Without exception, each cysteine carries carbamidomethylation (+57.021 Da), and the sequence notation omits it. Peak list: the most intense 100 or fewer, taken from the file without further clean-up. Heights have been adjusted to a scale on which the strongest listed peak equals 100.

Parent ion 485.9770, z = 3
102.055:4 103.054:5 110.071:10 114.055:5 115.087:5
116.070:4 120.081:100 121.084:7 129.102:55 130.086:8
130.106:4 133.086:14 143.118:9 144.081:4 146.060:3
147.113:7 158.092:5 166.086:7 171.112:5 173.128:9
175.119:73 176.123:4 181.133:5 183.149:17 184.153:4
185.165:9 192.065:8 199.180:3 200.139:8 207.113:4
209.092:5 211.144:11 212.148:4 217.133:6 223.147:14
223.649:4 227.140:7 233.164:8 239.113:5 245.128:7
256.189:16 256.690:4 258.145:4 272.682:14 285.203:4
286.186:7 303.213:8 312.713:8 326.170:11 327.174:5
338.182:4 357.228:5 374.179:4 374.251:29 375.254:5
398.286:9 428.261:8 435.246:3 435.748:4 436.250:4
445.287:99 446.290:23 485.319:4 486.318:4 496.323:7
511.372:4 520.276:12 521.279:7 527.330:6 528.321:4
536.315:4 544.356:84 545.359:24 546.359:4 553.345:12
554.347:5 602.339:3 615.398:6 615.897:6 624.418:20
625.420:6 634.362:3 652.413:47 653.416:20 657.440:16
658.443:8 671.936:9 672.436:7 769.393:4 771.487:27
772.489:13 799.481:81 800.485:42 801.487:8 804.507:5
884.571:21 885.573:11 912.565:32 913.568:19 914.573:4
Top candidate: [+42.0106]-ALLRGVFIVAAKR, probability 99%
Modified residues: acetylation on the N-terminus
Monoisotopic mass: 1454.9086 Da
Matched intensity: 74%
Backbone bonds with an ion: 11 of 12
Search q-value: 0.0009
Neutral mass: 1454.909 Da
Residues whose order the peaks leave open: L3-R4
Fragment matches: y1 = 175.119, y2 = 303.213, y3 = 374.251, y4 = 445.287, y4++ = 223.147, y5 = 544.356, y5++ = 272.682, y6 = 657.440, y7 = 804.507, y11++ = 615.398, y12++ = 671.936, b1 = 114.055, b2 = 227.140, b4 = 496.323, b5 = 553.345, b6 = 652.413, b7 = 799.481, b8 = 912.565, y1-NH3 = 158.092, y2-H2O = 285.203, y2-NH3 = 286.186, y3-NH3 = 357.228, y4-NH3 = 428.261, y5-NH3 = 527.330, b5-NH3 = 536.315, a6 = 624.418, a7 = 771.487, a8 = 884.571, internal-VA-CO = 143.118, internal-VA = 171.112, internal-AK = 200.139, imm(F) = 120.081, imm(F) isotope = 121.084, y1 isotope = 176.123, y4++ isotope = 223.649, y3 isotope = 375.254, y4 isotope = 446.290, y5 isotope = 545.359, y5 2nd isotope = 546.359, b5 isotope = 554.347, y11++ isotope = 615.897, a6 isotope = 625.420, b6 isotope = 653.416, y6 isotope = 658.443, y12++ isotope = 672.436, a7 isotope = 772.489, b7 isotope = 800.485, b7 2nd isotope = 801.487, a8 isotope = 885.573, b8 isotope = 913.568, b8 2nd isotope = 914.573

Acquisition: Cleavage enzyme: trypsin. Frag. method: HCD.